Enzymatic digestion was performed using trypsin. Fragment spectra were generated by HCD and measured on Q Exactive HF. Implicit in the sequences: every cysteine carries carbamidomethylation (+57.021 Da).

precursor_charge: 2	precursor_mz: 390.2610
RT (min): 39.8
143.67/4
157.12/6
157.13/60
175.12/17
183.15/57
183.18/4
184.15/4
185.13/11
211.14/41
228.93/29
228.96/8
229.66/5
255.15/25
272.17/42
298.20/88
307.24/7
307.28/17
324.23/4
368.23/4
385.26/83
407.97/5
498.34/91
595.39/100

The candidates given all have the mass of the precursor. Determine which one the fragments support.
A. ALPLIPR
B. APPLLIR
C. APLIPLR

A - ALPLIPR. b and y ions with a match: 7 for A, 1 for B and 3 for C.

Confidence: 0.98
Peak assignments:
a2 157.13
y1 175.12
int(LP-CO) 183.15
int(LP-CO) M+1 184.15
b2 185.13
int(LP) 211.14
y2-NH3 255.15
y2 272.17
y5++ 298.20
int(LPL) 324.23
y3-NH3 368.23
y3 385.26
y4 498.34
y5 595.39